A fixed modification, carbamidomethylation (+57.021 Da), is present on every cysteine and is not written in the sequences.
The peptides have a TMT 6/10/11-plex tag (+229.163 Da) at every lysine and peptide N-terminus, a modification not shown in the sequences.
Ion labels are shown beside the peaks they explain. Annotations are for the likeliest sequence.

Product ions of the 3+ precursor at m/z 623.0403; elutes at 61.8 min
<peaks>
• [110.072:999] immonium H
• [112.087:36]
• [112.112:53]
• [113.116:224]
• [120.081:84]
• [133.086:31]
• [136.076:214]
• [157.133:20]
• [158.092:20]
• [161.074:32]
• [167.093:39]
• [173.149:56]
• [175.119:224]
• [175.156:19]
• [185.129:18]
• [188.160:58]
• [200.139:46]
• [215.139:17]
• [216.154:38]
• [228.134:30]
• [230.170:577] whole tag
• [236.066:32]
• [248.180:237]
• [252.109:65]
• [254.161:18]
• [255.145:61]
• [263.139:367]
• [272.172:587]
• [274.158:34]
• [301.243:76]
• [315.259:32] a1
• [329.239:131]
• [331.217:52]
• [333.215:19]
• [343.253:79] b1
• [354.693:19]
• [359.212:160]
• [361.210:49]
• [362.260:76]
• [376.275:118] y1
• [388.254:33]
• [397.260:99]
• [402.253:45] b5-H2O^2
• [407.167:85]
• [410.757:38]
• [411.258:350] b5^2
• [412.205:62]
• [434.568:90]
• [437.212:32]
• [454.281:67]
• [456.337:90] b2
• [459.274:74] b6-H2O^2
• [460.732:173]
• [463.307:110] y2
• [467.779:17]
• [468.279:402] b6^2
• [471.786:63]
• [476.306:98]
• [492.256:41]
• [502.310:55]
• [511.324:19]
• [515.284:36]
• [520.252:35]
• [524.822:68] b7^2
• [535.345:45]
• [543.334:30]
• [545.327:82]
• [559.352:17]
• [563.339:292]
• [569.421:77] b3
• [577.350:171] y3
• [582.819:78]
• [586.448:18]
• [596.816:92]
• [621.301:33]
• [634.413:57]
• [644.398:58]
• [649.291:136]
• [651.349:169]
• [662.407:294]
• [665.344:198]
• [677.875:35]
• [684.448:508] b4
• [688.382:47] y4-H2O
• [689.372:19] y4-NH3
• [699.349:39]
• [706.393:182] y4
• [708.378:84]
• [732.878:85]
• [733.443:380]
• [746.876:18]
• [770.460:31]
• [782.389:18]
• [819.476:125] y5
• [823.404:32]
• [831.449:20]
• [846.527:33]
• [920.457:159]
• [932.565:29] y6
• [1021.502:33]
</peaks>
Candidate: LILDHNLLENSK
Confidence in the match: firm, 99%
Could also be: n/a
Modifications: only the fixed ones; Mass error: +0.5 ppm; Bonds covered: 11 of 11; Species: Homo sapiens; Measured neutral mass: 1866.099 Da; Termini: one end was not made by the enzyme; Stretches of unproven order: none

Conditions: The sample analysed here came from Homo sapiens. Sample details: run type: fraction series; material: corneal stroma tissue (surgical lenticule); clinical group: myopia; tmt channels: low myopia (3 pools) and high myopia (3 pools); fraction: fraction 11. Proteolysis was carried out with trypsin. MS instrument: Q Exactive | fragmentation: HCD.